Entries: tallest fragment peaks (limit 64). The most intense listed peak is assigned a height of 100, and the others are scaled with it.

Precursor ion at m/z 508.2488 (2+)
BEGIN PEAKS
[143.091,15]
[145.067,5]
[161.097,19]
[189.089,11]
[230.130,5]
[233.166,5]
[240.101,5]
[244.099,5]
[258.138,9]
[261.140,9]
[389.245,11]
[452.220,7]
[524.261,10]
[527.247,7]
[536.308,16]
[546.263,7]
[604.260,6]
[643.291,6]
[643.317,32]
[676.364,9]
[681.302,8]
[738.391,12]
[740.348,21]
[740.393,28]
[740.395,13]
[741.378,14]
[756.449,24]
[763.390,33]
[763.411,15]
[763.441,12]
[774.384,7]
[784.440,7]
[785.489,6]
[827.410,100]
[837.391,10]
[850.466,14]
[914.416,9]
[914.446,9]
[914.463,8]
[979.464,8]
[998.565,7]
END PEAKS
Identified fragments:
161.097 a2
189.089 b2
258.138 y2-H2O
389.245 y3
536.308 y4
740.348 b7
740.393 y6
763.411 y7-CH4SO
827.410 y7
914.416 y8
Peptide call: TSSGM(ox)FLEK
Assignment confidence: good
Also possible: none in contention
Molecular formula: C43H70N10O16S | Theoretical neutral mass: 1014.4692 Da | Precursor error: +13.6 ppm | Explained intensity: 42% | Neutral mass: 1014.483 Da

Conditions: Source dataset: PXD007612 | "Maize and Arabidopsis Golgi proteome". The study's record names Arabidopsis thaliana and Zea mays. The study compares the proteomes of ER and Golgi membranes isolated by flotation centrifugation from etiolated maize coleoptiles and young Arabidopsis leaves, focusing on cell wall synthesis enzymes. Maize Golgi membranes were further separated by free-flow electrophoresis into fractions to examine how the proteins are distributed across them. For digestion, trypsin was used. The mass spectrometer was TripleTOF 5600.